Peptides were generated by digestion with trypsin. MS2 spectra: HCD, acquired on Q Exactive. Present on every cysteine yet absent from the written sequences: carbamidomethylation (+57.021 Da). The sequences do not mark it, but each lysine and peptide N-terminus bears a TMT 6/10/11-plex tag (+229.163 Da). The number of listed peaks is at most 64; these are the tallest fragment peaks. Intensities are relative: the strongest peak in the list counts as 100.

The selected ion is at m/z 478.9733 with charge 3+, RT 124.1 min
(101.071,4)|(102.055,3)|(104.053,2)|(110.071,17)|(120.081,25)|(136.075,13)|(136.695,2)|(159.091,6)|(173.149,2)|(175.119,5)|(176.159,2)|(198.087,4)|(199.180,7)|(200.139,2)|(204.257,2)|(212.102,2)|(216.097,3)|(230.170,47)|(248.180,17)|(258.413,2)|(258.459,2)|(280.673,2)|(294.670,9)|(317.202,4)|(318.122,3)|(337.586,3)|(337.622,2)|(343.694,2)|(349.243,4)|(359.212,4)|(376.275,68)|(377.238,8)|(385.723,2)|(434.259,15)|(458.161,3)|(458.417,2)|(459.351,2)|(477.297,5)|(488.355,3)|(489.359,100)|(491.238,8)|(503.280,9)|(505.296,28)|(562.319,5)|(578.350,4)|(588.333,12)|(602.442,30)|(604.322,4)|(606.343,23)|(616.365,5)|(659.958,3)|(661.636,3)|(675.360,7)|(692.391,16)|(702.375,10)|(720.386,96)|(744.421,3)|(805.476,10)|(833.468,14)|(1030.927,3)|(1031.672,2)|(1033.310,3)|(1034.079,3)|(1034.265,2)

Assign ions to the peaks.
376.275,y1
489.359,y2
602.442,y3
377.238,b1
434.259,b2
505.296,b3
606.343,b4
720.386,b5
833.468,b6
588.333,b4-H2O
702.375,b5-H2O
349.243,a1
477.297,a3
578.350,a4
692.391,a5
805.476,a6
198.087,internal-TN-H2O
216.097,internal-TN
120.081,F immonium
230.170,intact tag

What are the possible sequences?
FGATNIILK
Chance of being right: 99%
Lower-ranked matches: none close

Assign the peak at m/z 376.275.
The peak at m/z 376.275 belongs to y1, i.e. the last residue (K), charge 1+.